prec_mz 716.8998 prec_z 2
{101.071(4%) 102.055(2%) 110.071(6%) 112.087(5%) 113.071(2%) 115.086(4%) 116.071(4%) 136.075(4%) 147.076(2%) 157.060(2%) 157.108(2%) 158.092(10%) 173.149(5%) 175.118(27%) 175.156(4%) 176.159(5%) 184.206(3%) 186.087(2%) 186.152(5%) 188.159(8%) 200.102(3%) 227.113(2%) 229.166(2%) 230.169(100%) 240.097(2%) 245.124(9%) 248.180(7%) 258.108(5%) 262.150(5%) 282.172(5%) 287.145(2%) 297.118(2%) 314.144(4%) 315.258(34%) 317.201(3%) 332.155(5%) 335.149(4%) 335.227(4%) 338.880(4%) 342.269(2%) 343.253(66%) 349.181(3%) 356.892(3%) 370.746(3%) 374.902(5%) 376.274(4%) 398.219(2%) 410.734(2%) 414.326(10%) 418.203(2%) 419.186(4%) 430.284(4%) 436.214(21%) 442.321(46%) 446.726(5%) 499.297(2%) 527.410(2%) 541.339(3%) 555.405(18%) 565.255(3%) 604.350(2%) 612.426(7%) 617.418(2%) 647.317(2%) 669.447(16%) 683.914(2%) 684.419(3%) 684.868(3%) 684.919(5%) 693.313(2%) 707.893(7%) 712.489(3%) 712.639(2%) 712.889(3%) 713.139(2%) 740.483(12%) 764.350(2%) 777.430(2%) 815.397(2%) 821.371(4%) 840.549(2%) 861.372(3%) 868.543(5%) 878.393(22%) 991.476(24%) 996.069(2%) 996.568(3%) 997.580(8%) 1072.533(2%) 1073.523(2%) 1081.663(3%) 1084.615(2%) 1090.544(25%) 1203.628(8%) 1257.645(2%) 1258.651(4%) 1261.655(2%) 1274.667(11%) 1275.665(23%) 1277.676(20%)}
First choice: (tmt)-LVIGGAQESSSR
Est. probability: 0.99
Lower-ranked matches: n/a
Elemental formula: C57[13C]4H106N17[15N]O21
Backbone bonds with an ion: 11 of 11
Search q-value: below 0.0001
Protein's organism: Mus musculus
Order taken from the database: none
Fragment annotation:
ion	m/z
y1	175.12
y2	262.15
y3	349.18
y4	436.21
y5	565.26
y6	693.31
y7	764.35
y8	821.37
y9	878.39
y10	991.48
y11	1090.54
b1	343.25
b2	442.32
b3	555.41
b4	612.43
b5	669.45
b6	740.48
b7	868.54
b8	997.58
b9	1084.62
y1-H2O	157.11
y1-NH3	158.09
y2-NH3	245.12
y3-NH3	332.16
y4-H2O	418.20
y4-NH3	419.19
y9-NH3	861.37
y11-H2O	1072.53
y11-NH3	1073.52
a1	315.26
a2	414.33
a3	527.41
a6	712.49
a7	840.55
precursor-H2O++	707.89
int GGA	186.09
int AQ	200.10
int QE-H2O	240.10
int QE	258.11
int GGAQ	314.14
Q immonium	101.07
E immonium	102.06
R-NH3 immonium	112.09
intact tag	230.17

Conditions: The sample was obtained from Mus musculus. Sample conditions: material: CD4+ T cell blasts; extract: streptavidin affinity purification; mixed: p110δ-AviTag vs control pull-down, unstimulated vs TCR-stimulated. Proteins were proteolysed with trypsin. The fragmentation method was HCD, and the measurements were made on Q Exactive Plus.